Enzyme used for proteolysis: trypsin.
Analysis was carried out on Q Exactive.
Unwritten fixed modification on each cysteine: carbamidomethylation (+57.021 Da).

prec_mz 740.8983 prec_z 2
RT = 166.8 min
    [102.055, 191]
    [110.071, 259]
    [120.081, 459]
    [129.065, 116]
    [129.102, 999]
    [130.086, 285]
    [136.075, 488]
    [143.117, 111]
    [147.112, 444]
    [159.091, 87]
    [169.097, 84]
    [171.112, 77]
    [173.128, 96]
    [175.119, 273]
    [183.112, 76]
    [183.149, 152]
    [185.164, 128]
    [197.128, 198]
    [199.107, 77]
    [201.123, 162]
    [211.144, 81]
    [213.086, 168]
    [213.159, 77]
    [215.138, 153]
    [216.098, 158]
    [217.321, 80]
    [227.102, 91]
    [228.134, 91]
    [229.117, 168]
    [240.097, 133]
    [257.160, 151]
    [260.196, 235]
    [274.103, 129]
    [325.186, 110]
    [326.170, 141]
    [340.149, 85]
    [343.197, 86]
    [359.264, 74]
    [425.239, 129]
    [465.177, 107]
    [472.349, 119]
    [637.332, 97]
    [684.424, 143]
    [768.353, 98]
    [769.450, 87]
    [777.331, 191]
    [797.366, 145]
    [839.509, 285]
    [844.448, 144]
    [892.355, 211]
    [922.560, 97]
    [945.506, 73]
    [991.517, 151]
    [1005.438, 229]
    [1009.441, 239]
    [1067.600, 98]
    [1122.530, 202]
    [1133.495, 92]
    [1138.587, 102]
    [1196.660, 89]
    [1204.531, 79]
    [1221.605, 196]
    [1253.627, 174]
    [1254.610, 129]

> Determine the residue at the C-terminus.
K, lysine.

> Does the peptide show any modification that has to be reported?
Modifications to report: none.

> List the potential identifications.
  KVDFFCPDIVIK (near certain, 99%)

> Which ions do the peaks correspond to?
m/z 129.102: y1-H2O
m/z 120.081: F immonium
m/z 147.112: y1
m/z 130.086: y1-NH3
m/z 1009.441: b8
m/z 260.196: y2
m/z 1122.530: b9
m/z 1221.605: b10
m/z 1253.627: y10
m/z 991.517: y8
m/z 797.366: b6
m/z 844.448: y7
m/z 684.424: y6
m/z 326.170: b3-NH3
m/z 425.239: internal PDIV
m/z 472.349: y4
m/z 325.186: b3-H2O
m/z 1138.587: y9
m/z 637.332: b5
m/z 343.197: b3
m/z 211.144: b2-NH3
m/z 359.264: y3

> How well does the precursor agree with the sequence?
The deviation from the calculated m/z of 740.8971 is +1.7 ppm.

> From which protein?
Chromosomal protein D1 (si:ch211-288g17.3, A3KPI6), residues 49 to 60.